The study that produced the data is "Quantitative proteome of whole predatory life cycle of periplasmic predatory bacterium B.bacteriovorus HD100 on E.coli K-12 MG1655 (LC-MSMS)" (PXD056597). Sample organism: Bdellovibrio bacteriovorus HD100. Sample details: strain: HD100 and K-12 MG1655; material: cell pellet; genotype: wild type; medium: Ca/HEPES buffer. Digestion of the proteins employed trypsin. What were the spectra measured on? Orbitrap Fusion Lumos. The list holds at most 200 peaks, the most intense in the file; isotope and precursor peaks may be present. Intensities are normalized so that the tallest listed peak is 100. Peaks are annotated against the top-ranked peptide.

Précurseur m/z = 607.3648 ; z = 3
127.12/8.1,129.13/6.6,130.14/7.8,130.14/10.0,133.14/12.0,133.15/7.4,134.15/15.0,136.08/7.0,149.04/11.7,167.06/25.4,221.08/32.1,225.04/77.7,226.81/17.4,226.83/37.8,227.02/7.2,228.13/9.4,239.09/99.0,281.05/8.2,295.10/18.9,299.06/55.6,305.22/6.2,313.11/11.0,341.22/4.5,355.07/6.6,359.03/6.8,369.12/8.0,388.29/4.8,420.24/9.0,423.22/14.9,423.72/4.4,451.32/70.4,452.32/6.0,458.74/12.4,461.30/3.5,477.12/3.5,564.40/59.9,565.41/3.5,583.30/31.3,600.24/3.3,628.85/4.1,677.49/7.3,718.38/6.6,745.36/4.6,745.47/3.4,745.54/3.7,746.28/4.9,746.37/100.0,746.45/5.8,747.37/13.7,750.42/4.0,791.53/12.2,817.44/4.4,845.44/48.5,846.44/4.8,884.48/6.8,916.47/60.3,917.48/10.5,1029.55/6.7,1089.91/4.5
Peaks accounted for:
y1 451.32
y2 564.40
y3 677.49
y4 791.53
b1 420.24
b2 583.30
b3 746.37
b4 845.44
b5 916.47
b6 1029.55
a3 718.38
a4 817.44
int(LN) 228.13
int(LNL) 341.22
imm. Y 136.08
tag ion 305.22
reporter 127.12
reporter 129.13
reporter 130.14
reporter 130.14
reporter 133.14
reporter 133.15
reporter 134.15
y1 isotope 452.32
y2 isotope 565.41
b3 isotope 747.37
b4 isotope 846.44
b5 isotope 917.48
Proposed peptides:
1. [+304.2071]-DYYVALNLLK[+304.2071] (99%)
PTMs: a TMTpro tag on the N-terminus and a TMTpro tag on K10; Calculated monoisotopic mass: 1819.0741 Da; Mass error: -0.8 ppm; Backbone bonds with an ion: 9 of 9; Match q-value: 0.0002; Species: Bdellovibrio bacteriovorus; Precursor neutral mass: 1819.073 Da; Residues the ladder does not order: none